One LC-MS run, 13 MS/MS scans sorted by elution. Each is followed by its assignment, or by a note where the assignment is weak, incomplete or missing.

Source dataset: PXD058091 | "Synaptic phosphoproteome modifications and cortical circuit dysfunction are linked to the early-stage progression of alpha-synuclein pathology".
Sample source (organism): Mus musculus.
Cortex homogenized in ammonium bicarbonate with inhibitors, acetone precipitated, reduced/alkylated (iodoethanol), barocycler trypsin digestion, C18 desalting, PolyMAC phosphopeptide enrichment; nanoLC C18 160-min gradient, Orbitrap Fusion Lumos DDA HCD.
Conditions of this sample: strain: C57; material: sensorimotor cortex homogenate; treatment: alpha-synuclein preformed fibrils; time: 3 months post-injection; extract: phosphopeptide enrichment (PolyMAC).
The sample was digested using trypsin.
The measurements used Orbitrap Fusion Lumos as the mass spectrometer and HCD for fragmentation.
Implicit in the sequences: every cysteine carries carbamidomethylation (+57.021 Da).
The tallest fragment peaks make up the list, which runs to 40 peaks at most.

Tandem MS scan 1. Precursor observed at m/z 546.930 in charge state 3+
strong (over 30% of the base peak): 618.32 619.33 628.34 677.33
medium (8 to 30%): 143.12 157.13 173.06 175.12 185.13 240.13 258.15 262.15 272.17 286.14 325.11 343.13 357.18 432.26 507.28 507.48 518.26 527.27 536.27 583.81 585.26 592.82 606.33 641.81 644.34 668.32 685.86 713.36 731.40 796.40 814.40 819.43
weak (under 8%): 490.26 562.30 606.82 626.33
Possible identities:
1. DGLALEKTS[Phospho]PDREK: confident
Explained intensity: 44%
Backbone bonds with an ion: 6 of 13
Organism: Mus musculus
Ions assigned:
ion	m/z
internal LA-CO	157.13
b2	173.06
internal LA	185.13
a3	258.15
b3	286.14
b4	357.18
y3	432.26
y9-H3PO4++	536.27
y9++	585.26
y10-H3PO4++	592.82
y5-H2O	626.33
y11-H3PO4++	628.34
y10++	641.81
y5	644.34
y11-H2O++	668.32
y11++	677.33
y6-H3PO4	713.36
y7-H3PO4	814.40

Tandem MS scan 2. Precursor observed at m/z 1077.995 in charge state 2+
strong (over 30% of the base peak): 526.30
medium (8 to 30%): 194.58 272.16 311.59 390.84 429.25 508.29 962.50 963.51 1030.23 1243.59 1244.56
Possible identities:
1. SLAASGAQQPDS[Phospho]PGGPQPPGQK: tentative
Ions assigned:
ion	m/z
b3	272.16
y4	429.25
y5	526.30
y10	962.50
y13-H3PO4	1243.59

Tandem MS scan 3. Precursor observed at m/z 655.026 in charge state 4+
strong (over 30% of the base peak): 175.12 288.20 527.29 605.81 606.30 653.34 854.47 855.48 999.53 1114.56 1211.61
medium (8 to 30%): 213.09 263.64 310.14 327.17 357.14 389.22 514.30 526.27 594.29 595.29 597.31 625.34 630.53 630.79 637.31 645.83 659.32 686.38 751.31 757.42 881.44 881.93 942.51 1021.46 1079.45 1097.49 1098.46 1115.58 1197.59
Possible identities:
1. TQELRS[Phospho]AKDS[Phospho]DDEEEVVHVDR: tentative
2. T[Phospho]QELRSAKDS[Phospho]DDEEEVVHVDR: doubtful
3. T[Phospho]QELRS[Phospho]AKDSDDEEEVVHVDR: doubtful
Ions assigned, taking the likeliest candidate:
ion	m/z
y1	175.12
b2-NH3	213.09
y4++	263.64
y3	389.22
y4	526.27
y5	625.34
precursor-H3PO4++++	630.53
precursor-H3PO4++++ iso1	630.79

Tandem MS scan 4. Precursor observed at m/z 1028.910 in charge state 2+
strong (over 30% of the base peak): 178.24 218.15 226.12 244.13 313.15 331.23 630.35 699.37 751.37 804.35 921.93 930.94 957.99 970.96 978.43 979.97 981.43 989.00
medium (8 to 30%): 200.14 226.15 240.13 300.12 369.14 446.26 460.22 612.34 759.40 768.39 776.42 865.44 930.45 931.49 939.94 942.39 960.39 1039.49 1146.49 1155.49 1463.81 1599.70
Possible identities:
1. KDS[Phospho]FSQESSPSS[Phospho]PSDLAK: tentative
2. KDSFS[Phospho]QESSPSS[Phospho]PSDLAK: doubtful
3. KDSFSQESS[Phospho]PSS[Phospho]PSDLAK: doubtful
Organism: Mus musculus
Ions assigned, taking the likeliest candidate:
ion	m/z
y2-H2O	200.14
y2	218.15
b2-H2O	226.12
b2	244.13
internal PSD	300.12
b3-H3PO4	313.15
y3	331.23
y4	446.26
b4-H3PO4	460.22
y6-H2O	612.34
y6	630.35
y7-H3PO4	699.37
b7-H3PO4	804.35
b9-H3PO4	978.43
y9	981.43
y11	1155.49

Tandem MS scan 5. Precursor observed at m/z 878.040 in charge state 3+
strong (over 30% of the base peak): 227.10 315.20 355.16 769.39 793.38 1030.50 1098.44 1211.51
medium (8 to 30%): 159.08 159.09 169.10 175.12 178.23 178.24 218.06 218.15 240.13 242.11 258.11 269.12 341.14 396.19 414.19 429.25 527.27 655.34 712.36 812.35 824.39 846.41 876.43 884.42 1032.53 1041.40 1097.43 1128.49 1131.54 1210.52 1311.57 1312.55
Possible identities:
1. SALPAADS[Phospho]PGNLEDSDQDGGPENPAK: tentative
2. SALPAADSPGNLEDS[Phospho]DQDGGPENPAK: doubtful
Organism: Mus musculus
Ions assigned, taking the likeliest candidate:
ion	m/z
b2	159.08
y2	218.15
internal PAA	240.13
internal AAD	258.11
internal PGN	269.12
y3	315.20
internal PEN	341.14
internal PAAD	355.16
y4	429.25
y6	655.34
y7	712.36
y8	769.39
y9	884.42
y13-H2O	1311.57
y13-NH3	1312.55

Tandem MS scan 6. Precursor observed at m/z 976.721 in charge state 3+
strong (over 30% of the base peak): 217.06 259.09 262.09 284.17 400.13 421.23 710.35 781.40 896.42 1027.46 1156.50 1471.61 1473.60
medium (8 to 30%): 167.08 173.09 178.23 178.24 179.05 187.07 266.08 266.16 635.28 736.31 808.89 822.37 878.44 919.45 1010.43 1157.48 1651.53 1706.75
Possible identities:
1. M[Oxidation]NCS[Phospho]PTSQIDNIGEEEMDASTTHHK: leaning
2. M[Oxidation]NCSPTS[Phospho]QIDNIGEEEMDASTTHHK: doubtful
3. M[Oxidation]NCSPT[Phospho]SQIDNIGEEEMDASTTHHK: doubtful
Organism: Mus musculus
Ions assigned, taking the likeliest candidate:
ion	m/z
internal GE	187.07
internal EE	259.09
b2	262.09
y2-H2O	266.16
y2	284.17
y3	421.23
y6	710.35
y13++	736.31
y7	781.40
y8	896.42
y9-NH3	1010.43
y9	1027.46
y10	1156.50
y13	1471.61

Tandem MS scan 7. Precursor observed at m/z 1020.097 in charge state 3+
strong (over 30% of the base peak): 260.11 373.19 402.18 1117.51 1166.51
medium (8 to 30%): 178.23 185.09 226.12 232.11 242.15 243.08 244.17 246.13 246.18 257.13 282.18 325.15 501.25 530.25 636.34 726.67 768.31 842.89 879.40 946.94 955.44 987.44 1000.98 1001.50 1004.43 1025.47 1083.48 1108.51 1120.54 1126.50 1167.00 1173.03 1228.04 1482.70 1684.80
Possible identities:
1. VCLQQPSAS[Phospho]PQGGSSFESRGS[Phospho]DTGSMLK: doubtful
2. VCLQQPSAS[Phospho]PQGGSSFES[Phospho]RGSDTGSMLK: doubtful
3. VCLQQPS[Phospho]ASPQGGSSFESRGS[Phospho]DTGSMLK: doubtful
4. VCLQQPS[Phospho]ASPQGGSSFES[Phospho]RGSDTGSMLK: doubtful
Ions assigned, taking the likeliest candidate:
ion	m/z
a2	232.11
b2	260.11
b3	373.19
internal CLQ	402.18
b4	501.25
y6	636.34
y17-H3PO4++	842.89
y19-H3PO4++	955.44
precursor-H3PO4+++	987.44
y19++	1004.43
y11-H3PO4	1120.54

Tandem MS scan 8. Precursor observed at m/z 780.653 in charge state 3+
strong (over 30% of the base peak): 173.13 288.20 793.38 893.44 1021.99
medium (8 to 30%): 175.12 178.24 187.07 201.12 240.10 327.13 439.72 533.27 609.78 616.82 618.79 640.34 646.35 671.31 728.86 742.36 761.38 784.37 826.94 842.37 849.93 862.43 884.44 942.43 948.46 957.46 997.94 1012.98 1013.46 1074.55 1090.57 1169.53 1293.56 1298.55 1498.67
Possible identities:
1. SLHGEFS[Phospho]ASDSS[Phospho]LTDIQETR: doubtful
2. SLHGEFSAS[Phospho]DSS[Phospho]LTDIQETR: doubtful
3. SLHGEFS[Phospho]ASDS[Phospho]SLTDIQETR: doubtful
4. SLHGEFSASDS[Phospho]S[Phospho]LTDIQETR: doubtful
Ions assigned, taking the likeliest candidate:
ion	m/z
a2	173.13
y1	175.12
b2	201.12
y4	533.27
y5	646.35
b6	671.31
y6	761.38

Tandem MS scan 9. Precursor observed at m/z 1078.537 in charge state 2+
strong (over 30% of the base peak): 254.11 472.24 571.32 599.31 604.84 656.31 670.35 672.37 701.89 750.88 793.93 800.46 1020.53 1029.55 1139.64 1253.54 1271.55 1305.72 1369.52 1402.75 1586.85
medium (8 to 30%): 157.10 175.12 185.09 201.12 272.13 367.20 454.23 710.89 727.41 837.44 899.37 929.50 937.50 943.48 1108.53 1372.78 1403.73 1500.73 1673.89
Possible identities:
1. SPSLSPSPPS[Phospho]PIEKTPLGER: confident
Explained intensity: 66%
Backbone bonds with an ion: 10 of 19
Organism: Mus musculus
Ions assigned:
ion	m/z
a2	157.10
y1	175.12
b2	185.09
internal SL	201.12
b3-H2O	254.11
b3	272.13
b4-H2O	367.20
b5-H2O	454.23
b5	472.24
y5	571.32
y11-H3PO4++	604.84
y6	672.37
y13-H3PO4++	701.89
y13++	750.88
y15-H3PO4++	793.93
y7	800.46
y16-H3PO4++	837.44
y8	929.50
y18-H3PO4++	937.50
precursor-H3PO4++	1029.55
y10	1139.64
y12-H3PO4	1305.72
y13	1500.73
y15-H3PO4	1586.85
y16-H3PO4	1673.89

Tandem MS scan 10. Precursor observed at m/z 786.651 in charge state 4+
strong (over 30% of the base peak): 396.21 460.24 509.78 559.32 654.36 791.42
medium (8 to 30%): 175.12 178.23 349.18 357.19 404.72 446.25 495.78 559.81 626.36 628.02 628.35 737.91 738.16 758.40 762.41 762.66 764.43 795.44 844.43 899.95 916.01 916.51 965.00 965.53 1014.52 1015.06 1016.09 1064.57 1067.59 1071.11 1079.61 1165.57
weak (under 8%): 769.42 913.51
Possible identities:
1. RAEPSLHQVVLQPSRLS[Phospho]PLTQS[Phospho]PLSSR: leaning
2. RAEPSLHQVVLQPS[Phospho]RLSPLTQS[Phospho]PLSSR: doubtful
Organism: Mus musculus
Ions assigned, taking the likeliest candidate:
ion	m/z
y1	175.12
y3	349.18
b3	357.19
b7++	396.21
b8++	460.24
b9++	509.78
y5	559.32
a6	626.36
b6	654.36
b7	791.42
y15-H3PO4++	844.43
y17-H3PO4++	965.00
y10-H3PO4	1067.59
y10	1165.57

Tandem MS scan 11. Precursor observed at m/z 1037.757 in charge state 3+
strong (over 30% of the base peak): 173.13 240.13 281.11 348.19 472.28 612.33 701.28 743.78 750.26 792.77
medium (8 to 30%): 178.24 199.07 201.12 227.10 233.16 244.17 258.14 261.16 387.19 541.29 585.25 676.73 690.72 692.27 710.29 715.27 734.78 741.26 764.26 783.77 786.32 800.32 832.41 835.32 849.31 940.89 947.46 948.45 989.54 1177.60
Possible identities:
1. SLFLEQS[Phospho]SAGQYTNSDEEDGYAS[Phospho]PEVK: doubtful
2. SLFLEQSS[Phospho]AGQYTNSDEEDGYAS[Phospho]PEVK: doubtful
3. SLFLEQSSAGQYTNS[Phospho]DEEDGYAS[Phospho]PEVK: doubtful
4. SLFLEQSSAGQYT[Phospho]NSDEEDGYAS[Phospho]PEVK: doubtful
Ions assigned, taking the likeliest candidate:
ion	m/z
a2	173.13
b2	201.12
b3	348.19
y4	472.28
y5-H3PO4	541.29
y6-H3PO4	612.33
y8-H3PO4	832.41
y9-H3PO4	947.46
y9-H3PO4 iso1	948.45

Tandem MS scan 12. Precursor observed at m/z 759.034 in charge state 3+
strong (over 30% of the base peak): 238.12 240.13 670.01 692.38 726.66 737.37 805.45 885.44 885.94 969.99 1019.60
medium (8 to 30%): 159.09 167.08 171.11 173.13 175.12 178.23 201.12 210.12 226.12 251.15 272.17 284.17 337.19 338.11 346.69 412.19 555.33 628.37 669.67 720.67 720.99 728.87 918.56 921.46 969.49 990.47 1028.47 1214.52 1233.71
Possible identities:
1. GLS[Phospho]PACSDSSTLTLIHSALHK: confident
Explained intensity: 39%
Backbone bonds with an ion: 8 of 20
Organism: Mus musculus
Ions assigned:
ion	m/z
b2	171.11
b3-H3PO4	240.13
y2	284.17
b4-H3PO4	337.19
b3	338.11
y6++	346.69
y5	555.33
y6	692.38
y16++	885.44
y16++ iso1	885.94
y8	918.56
y18++	969.49
y18++ iso1	969.99
y9	1019.60

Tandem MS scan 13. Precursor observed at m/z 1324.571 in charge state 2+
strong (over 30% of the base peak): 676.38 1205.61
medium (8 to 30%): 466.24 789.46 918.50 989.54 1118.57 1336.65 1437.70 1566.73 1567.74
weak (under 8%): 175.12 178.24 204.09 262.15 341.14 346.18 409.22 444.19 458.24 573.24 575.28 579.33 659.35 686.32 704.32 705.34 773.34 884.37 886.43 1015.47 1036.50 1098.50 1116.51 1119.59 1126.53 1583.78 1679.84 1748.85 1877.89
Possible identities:
1. LS[Phospho]YASAES[Phospho]LETMSEAELPLGFSR: tentative
2. LSYAS[Phospho]AES[Phospho]LETMSEAELPLGFSR: tentative
Organism: Mus musculus
Ions assigned, taking the likeliest candidate:
ion	m/z
y1	175.12
y2	262.15
b3-H3PO4	346.18
y3	409.22
y4	466.24
b6-H3PO4	575.28
y5	579.33
y6-NH3	659.35
y6	676.38
b7-H3PO4	704.32
y7	789.46
y8	918.50
y9	989.54
y11	1205.61
y12	1336.65
y13	1437.70
y14	1566.73
y14 iso1	1567.74
y15	1679.84
y16-H3PO4	1748.85
y17-H3PO4	1877.89